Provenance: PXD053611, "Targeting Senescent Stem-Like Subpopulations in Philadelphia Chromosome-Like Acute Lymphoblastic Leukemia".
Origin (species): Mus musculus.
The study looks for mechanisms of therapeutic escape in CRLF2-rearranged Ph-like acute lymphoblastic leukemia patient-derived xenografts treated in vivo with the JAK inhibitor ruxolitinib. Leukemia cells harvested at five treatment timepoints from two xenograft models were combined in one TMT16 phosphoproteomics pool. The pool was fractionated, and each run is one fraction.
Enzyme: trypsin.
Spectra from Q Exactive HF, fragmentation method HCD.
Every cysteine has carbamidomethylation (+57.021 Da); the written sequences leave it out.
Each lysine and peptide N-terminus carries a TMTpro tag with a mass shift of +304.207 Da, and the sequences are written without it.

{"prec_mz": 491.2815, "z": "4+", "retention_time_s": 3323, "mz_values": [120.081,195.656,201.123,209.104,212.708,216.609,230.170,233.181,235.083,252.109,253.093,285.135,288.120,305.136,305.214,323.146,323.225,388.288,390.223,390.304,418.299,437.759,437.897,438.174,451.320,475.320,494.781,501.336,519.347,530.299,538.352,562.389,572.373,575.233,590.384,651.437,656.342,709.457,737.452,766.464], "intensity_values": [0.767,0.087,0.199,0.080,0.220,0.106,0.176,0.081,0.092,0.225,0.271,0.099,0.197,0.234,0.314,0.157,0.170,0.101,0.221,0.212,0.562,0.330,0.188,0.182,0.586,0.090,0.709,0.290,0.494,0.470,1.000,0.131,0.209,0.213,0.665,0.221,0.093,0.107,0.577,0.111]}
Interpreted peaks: 451.320 is y1 +K | 538.352 is y2 +S | 651.437 is y3 +L | 766.464 is y4 +D | 418.299 is b1 +I | 519.347 is b2 +T | 590.384 is b3 +A | 737.452 is b4 +F | 437.759 is b5 2+ +H | 494.781 is b6 2+ +N | 530.299 is b7 2+ +A | 656.342 is b9 2+ +HD | 437.897 is b9 3+ | 501.336 is b2-H2O | 572.373 is b3-H2O | 390.304 is a1 | 562.389 is a3 | 709.457 is a4 | 201.123 is int(LS) | 209.104 is int(AH) | 252.109 is int(HN) | 253.093 is int(HD) | 285.135 is int(FH) | 323.146 is int(HNA) | 438.174 is int(NAHD) | 120.081 is imm F | 305.214 is whole tag
Proposed peptides:
1. ITAFHNAHDLSK 99%
Monoisotopic mass: 1961.0980 Da
Precursor error: -0.6 ppm
Matched intensity: 82%
Bond coverage: 11 of 11
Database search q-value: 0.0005
Source protein: Cohesin subunit SA-2 (Stag2, O35638)
Location: 694-705
Order not shown by the fragments: none